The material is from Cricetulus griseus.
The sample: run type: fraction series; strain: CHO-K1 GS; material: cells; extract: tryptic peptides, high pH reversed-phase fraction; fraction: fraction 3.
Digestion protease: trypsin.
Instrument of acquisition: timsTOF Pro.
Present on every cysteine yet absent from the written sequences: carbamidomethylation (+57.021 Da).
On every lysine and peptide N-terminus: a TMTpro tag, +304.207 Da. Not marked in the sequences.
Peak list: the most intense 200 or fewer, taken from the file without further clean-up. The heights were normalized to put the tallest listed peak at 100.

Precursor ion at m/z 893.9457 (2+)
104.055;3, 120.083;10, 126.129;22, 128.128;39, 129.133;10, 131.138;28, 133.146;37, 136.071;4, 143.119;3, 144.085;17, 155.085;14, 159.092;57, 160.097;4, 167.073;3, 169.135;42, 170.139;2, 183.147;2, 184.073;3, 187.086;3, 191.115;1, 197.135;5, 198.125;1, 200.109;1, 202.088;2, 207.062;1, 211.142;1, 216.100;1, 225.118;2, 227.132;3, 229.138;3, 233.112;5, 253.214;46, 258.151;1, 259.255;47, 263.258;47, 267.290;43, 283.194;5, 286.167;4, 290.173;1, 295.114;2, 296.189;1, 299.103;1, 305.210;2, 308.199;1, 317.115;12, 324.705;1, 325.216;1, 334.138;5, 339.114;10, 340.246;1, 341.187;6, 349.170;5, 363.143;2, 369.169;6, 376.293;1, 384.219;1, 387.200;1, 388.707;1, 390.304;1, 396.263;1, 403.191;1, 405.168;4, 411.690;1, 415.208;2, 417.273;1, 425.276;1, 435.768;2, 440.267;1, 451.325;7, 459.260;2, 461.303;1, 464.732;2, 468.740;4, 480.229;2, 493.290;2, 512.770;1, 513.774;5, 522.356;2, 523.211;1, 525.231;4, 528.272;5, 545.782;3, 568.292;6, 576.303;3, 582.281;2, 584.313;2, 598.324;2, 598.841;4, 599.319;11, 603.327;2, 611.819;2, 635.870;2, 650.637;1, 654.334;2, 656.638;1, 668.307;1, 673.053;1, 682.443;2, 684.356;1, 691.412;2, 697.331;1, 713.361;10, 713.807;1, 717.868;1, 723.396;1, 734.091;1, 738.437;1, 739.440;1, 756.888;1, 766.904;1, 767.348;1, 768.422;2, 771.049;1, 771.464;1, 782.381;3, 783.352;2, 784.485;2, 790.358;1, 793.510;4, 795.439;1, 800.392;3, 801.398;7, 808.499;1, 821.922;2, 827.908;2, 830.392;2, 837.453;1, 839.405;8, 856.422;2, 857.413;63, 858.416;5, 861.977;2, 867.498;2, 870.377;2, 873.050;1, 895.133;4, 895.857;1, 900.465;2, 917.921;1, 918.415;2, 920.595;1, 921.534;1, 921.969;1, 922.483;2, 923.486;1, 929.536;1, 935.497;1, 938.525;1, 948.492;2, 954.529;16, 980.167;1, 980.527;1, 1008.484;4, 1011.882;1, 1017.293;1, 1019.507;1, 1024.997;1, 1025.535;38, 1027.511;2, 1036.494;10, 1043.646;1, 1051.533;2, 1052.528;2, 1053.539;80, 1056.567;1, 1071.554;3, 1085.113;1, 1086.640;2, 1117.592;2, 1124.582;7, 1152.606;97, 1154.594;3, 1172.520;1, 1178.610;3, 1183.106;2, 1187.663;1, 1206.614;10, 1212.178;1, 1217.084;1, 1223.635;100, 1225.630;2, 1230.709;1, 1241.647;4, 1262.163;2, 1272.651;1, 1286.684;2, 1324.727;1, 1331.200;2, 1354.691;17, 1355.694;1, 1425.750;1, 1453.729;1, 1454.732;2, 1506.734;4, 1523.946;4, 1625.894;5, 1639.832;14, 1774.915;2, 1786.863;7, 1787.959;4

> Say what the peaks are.
imm. M = 104.055; reporter = 126.129; reporter = 128.128; reporter = 129.133; reporter = 131.138; reporter = 133.146; imm. W = 159.092; imm. W M+1 = 160.097; y2 = 334.138; b2 = 599.319; b3 = 713.361; b4-H2O = 782.381; b4 = 800.392; b5-H2O = 839.405; b5 = 857.413; b5 M+1 = 858.416; a7 = 1025.535; b7 = 1053.539; b8 = 1152.606; b9-NH3 = 1206.614; b9 = 1223.635; b10 = 1354.691; b10 M+1 = 1355.694; b12 = 1639.832

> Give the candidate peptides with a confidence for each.
1. YMNSGPVVAMVWE: 0.99

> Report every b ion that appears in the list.
b2, b3, b4, b5, b7, b8, b9, b10 and b12.